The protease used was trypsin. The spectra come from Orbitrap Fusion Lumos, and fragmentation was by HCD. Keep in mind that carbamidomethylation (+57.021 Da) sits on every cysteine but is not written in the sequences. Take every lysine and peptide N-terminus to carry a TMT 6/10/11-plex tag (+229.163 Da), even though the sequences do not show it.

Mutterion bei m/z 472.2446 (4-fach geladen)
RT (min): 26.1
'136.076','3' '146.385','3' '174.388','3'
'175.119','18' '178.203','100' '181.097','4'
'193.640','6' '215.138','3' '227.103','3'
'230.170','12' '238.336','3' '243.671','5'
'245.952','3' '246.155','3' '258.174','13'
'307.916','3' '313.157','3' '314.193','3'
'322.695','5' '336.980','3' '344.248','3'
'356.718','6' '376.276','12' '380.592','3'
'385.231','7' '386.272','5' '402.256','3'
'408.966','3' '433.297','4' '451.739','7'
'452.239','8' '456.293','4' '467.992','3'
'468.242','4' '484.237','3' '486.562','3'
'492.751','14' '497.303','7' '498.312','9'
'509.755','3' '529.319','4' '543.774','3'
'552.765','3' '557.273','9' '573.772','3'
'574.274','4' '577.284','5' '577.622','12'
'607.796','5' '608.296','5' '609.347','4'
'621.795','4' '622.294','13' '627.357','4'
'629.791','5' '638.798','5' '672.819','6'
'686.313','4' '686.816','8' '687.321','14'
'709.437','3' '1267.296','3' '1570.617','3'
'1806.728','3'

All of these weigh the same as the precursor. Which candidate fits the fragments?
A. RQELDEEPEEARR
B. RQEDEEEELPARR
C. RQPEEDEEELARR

C, RQPEEDEEELARR.

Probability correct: 0.99
Fragment ions:
  175.119 y1
  492.751 b6++
  258.174 y4++
  230.170 tag ion
  557.273 b7++
  498.312 y4-NH3
  686.816 y11++
  452.239 y7++ M+1
  497.303 b2-NH3
  451.739 y7++
  385.231 y3-NH3
  193.640 b1++
  386.272 b1
  322.695 y5++
  686.313 b9++
  627.357 y5-NH3
  468.242 precursor-NH3++++ M+1
  574.274 y9++ M+1
  621.795 b8++
  484.237 b6-NH3++
  314.193 y2-NH3
  402.256 y3
  573.772 y9++
  467.992 precursor-NH3++++